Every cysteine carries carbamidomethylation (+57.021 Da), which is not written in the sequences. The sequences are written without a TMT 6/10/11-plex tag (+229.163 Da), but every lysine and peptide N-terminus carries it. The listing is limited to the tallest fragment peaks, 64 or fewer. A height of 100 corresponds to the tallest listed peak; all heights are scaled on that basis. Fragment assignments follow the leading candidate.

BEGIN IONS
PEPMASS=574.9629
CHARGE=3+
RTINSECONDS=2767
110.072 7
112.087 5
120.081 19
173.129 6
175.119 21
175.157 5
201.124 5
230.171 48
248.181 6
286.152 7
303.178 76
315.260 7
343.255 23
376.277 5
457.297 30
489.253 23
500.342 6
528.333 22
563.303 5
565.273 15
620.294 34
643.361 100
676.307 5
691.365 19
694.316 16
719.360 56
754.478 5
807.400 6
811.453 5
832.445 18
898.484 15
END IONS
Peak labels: 175.12 -> y1; 303.18 -> y2; 565.27 -> y4; 694.32 -> y5; 807.40 -> y6; 343.26 -> b1; 457.30 -> b2; 528.33 -> b3; 643.36 -> b4; 286.15 -> y2-NH3; 676.31 -> y5-H2O; 811.45 -> b6-H2O; 898.48 -> b7-H2O; 315.26 -> a1; 500.34 -> a3; 173.13 -> int SL-CO; 201.12 -> int SL; 112.09 -> immonium R-NH3; 120.08 -> immonium F; 230.17 -> cleaved tag
Top candidate: INADVSSLEFDQR, confident, 99%
PTMs: only the fixed ones
Formula: C71[13C]4H120N19[15N]O26
Calculated monoisotopic mass: 1721.8787 Da
Share of listed intensity explained: 70%
Backbone bonds with an ion: 9 of 12
Species: Danio rerio
Measured neutral mass: 1721.867 Da

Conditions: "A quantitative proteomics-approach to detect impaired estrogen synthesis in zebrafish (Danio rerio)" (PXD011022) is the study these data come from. Organism: Danio rerio. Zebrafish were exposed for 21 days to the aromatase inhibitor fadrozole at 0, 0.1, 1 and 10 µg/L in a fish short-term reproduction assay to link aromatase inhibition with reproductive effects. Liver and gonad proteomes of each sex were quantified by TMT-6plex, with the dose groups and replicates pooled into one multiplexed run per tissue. Sample details: material: liver; time: 21 days exposure. Peptides were produced with trypsin as the protease. Spectra from Q Exactive.